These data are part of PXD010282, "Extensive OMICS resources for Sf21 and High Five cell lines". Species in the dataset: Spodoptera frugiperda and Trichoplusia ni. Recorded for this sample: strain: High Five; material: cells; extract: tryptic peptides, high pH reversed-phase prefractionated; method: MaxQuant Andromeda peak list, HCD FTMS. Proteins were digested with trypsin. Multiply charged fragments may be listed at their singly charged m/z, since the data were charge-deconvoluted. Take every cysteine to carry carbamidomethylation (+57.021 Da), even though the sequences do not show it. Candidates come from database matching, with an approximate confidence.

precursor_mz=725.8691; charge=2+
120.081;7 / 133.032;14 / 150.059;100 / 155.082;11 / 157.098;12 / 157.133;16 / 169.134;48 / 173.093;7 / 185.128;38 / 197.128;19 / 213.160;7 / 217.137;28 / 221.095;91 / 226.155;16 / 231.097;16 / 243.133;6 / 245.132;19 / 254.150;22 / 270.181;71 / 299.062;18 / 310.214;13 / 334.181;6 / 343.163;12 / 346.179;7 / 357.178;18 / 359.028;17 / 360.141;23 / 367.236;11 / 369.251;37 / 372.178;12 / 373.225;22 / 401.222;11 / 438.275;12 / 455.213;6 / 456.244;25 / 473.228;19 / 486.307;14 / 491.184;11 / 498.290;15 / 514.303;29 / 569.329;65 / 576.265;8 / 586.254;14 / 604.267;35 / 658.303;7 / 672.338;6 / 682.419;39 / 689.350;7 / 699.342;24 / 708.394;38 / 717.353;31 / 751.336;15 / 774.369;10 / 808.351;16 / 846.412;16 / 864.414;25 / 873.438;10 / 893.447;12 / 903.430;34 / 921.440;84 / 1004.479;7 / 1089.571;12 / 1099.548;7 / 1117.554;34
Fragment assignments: y1 +M = 150.059 | y2 +A = 221.095 | y3 +L = 334.181 | b2 +LM = 245.132 | b3 +T = 346.179 | b5 +EE = 604.267 | b6 +I = 717.353 | b7 +F = 864.414 | b8 +G = 921.440 | b10 +PV = 1117.554 | b5-H2O = 586.254 | b6-H2O = 699.342 | b7-H2O = 846.412 | b8-H2O = 903.430 | b10-H2O = 1099.548 | a2 = 217.137 | a6 = 689.350 | a8 = 893.447 | a10 = 1089.571 | int. GPV = 254.150 | int. PVL = 310.214 | int. TEE = 360.141 | int. GPVL = 367.236 | int. EEI = 372.178 | int. FGPV = 401.222 | int. TEEI = 473.228 | int. MTEE = 491.184 | immonium F = 120.081
Best hit: LMTEEIFGPVLAM 99%
Precursor mass error: -0.8 ppm | Intensity explained: 50% | Bond coverage: 9 of 12 | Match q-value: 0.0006 | Protein match: Multifunctional fusion protein (LOC113493698, A0A7E5VGP8) | Protein positions: 445-457 | Peptide ends: one end was not made by the enzyme | Stretches of unproven order: L1-M2, P9-V10